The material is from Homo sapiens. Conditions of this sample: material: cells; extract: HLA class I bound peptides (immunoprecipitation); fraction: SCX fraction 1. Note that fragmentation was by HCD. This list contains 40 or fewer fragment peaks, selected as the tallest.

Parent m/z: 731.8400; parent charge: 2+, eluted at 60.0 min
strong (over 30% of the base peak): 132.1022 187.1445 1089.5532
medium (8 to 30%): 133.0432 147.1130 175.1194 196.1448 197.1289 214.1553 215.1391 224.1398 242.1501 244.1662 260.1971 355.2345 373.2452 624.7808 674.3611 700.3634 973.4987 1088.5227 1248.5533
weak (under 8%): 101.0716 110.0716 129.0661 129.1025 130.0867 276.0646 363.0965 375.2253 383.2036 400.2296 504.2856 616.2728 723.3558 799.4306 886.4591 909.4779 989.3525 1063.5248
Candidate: TIC(cam)DSSVSTHDLK
Confidence: good
Elemental formula: C59H99N17O24S | Bond coverage: 9 of 12 | From protein: Tyrosine-protein kinase JAK1 (JAK1, P23458) | Protein positions: 255-267 | Residues whose order the peaks leave open: T1-I2, S8-H10
Fragment annotation:
immonium H	110.0716
y1-18	129.1025
y1-17	130.0867
immonium C(cam)	133.0432
y1	147.1130
a2	187.1445
b2-18	197.1289
b2	215.1391
y2	260.1971
internal C(cam)DS	363.0965
y3	375.2253
y11-17^2	616.2728
y11^2	624.7808
y6	700.3634
y7	799.4306
y8	886.4591
y9	973.4987
y10	1088.5227
y11	1248.5533